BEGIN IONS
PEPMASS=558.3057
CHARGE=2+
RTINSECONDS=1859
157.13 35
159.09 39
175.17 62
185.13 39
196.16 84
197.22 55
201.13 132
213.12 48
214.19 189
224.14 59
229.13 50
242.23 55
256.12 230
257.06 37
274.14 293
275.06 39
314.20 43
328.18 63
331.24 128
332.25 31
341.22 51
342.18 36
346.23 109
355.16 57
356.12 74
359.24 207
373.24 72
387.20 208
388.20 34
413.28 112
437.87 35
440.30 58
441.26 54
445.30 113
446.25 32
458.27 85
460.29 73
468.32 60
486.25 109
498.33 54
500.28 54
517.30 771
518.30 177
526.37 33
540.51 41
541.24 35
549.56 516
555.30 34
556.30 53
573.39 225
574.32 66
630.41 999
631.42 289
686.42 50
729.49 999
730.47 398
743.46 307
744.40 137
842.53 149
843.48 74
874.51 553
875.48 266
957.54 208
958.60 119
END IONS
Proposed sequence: GTDIVLGEGVR, probability 0.99
PTMs: none | Formula: C47H82N14O17 | Calculated monoisotopic mass: 1114.5982 Da | Precursor mass error: -1.2 ppm | Intensity explained: 64% | Bonds covered: 8 of 10 | Observed mass: 1114.597 Da | Residues the ladder does not order: G1-T2, G9-V10
What each peak is: [(157.13, "y1-H2O"), (159.09, "b2"), (175.17, "y1"), (256.12, "b3-H2O"), (274.14, "b3 or y2"), (314.20, "y3-NH3"), (331.24, "y3"), (359.24, "a4"), (387.20, "b4"), (388.20, "b4 M+1"), (458.27, "a5"), (460.29, "y4"), (468.32, "b5-H2O"), (486.25, "b5"), (500.28, "y5-NH3"), (517.30, "y5"), (518.30, "y5 M+1"), (549.56, "p-H2O²⁺"), (630.41, "y6"), (631.42, "y6 M+1"), (729.49, "y7"), (730.47, "y7 M+1"), (842.53, "y8"), (843.48, "y8 M+1"), (957.54, "y9"), (958.60, "y9 M+1")]

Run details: Experimental condition: organism: enrichment culture (Acetobacterium wieringae and Comamonas sp.); material: cells; medium: H2/bicarbonate minimal medium; treatment: no isoprene; time: 10 days. The peptides result from digestion with trypsin. The spectra come from Orbitrap Fusion Lumos, and fragmentation was by HCD. The fragment scans are low resolution (about ±0.5 m/z).